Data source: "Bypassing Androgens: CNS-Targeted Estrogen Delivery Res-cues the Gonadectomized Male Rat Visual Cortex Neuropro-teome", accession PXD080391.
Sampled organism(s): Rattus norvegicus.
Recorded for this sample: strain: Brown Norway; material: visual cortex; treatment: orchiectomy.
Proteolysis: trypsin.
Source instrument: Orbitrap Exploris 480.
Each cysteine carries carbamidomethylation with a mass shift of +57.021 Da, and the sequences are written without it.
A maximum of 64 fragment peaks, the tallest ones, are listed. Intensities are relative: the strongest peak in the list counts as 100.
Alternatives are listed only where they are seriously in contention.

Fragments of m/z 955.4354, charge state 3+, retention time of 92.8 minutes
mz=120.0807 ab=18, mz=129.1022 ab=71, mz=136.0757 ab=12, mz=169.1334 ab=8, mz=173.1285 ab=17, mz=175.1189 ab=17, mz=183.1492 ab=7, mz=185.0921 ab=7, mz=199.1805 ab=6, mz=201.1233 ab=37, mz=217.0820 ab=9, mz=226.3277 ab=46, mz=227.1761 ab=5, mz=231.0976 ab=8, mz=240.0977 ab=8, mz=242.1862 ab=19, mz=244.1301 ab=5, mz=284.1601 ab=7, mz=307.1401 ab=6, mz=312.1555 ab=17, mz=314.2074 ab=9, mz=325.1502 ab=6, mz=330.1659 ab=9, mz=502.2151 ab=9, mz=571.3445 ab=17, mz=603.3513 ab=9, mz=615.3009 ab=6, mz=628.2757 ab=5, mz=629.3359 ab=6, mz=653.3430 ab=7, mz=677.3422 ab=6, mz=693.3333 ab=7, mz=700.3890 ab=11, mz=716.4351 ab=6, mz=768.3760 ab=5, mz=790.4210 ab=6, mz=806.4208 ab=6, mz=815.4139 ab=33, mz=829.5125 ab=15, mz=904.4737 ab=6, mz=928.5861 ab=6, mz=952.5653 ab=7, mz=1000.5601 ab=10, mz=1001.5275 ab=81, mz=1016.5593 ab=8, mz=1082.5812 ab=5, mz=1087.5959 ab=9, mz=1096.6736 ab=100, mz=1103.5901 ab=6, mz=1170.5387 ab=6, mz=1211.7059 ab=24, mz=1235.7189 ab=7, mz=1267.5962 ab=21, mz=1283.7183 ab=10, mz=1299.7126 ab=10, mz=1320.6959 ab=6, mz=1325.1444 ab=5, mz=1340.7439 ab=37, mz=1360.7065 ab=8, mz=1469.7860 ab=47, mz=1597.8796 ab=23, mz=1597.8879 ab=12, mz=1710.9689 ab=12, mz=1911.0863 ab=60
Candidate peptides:
- ESAGNSPWHLFQNEPSSDLDFFSPR [fairly high]
Theoretical neutral mass: 2863.2838 Da
Precursor mass error: +0.2 ppm
Matched intensity: 8%
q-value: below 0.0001
Protein's organism: Rattus norvegicus
Precursor neutral mass: 2863.284 Da
Assignments: 175.1189 (y1), 653.3430 (y5), 768.3760 (y6), 1170.5387 (y10), 1267.5962 (y11), 217.0820 (b2), 120.0807 (immonium F)
Probably mixed in: SLLKEEDPAVLISEVLR/2 at m/z 956.04, with 201.1233 (b2), 314.2074 (b3), 571.3445 (b5), 700.3890 (b6), 716.4351 (y6), 815.4139 (b7), 829.5125 (y7), 928.5861 (y8), 1096.6736 (y10), 1211.7059 (y11), 1340.7439 (y12), 1469.7860 (y13), 1597.8796 (y14), 1710.9689 (y15)